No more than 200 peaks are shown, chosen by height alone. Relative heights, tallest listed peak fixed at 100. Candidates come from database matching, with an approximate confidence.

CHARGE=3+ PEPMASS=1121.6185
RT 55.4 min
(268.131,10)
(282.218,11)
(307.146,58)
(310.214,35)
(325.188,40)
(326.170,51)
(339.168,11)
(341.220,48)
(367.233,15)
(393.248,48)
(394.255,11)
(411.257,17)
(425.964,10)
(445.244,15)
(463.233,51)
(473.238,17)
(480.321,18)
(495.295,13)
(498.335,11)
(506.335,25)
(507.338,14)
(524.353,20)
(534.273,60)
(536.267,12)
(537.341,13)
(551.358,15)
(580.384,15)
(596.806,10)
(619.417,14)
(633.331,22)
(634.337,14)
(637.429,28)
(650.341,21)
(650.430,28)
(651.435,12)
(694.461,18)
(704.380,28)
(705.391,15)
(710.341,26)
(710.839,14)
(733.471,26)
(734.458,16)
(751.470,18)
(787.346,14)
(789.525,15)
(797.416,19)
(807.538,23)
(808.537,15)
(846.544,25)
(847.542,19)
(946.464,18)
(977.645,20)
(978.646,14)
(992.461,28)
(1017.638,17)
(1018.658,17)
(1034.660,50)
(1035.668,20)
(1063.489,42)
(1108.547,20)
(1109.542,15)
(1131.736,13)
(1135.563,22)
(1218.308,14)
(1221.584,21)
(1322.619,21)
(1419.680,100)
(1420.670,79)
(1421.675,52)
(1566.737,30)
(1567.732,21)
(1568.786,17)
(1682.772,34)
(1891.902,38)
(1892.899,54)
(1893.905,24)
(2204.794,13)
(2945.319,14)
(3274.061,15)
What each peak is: 1419.68 is y14, 534.27 is y5, 307.15 is y2, 1892.90 is y18 M+1, 463.23 is y4, 326.17 is int PID, 1034.66 is b10, 341.22 is b3, 1063.49 is y10, 325.19 is int LPN, 1891.90 is y18, 310.21 is int PLV, 1566.74 is y15, 992.46 is y9, 704.38 is y7, 637.43 is int PLVTIL, 650.43 is b6, 710.34 is y14^2+, 733.47 is b7-18, 846.54 is b8-18, 1893.91 is y18 M+2, 633.33 is y6, 1221.58 is y12, 1322.62 is y13, 1567.73 is y15 M+1, 1108.55 is y21^2+, 1035.67 is b10 M+1, 977.65 is b9, 847.54 is b8-18 M+1, 946.46 is y18^2+, 751.47 is b7, 473.24 is int PIDF, 551.36 is b5, 634.34 is y6 M+1, 978.65 is b9 M+1, 710.84 is y14^2+ M+1, 651.44 is b6 M+1
Proposed sequence: (cam)-GLLPLVTILGLPNLPIDFPTSAAC(cam)QAVAGVC(cam)K (weak, 55%) or something unlisted (weak, 45%)
Neutral mass: 3361.834 Da

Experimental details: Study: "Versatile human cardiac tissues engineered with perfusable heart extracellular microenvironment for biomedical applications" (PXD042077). The sample material stems from Sus scrofa domesticus. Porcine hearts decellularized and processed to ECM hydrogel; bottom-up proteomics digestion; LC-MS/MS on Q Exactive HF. Recorded for this sample: material: decellularized heart extracellular matrix hydrogel. The digestion used trypsin. Spectra from Q Exactive HF, fragmentation method HCD.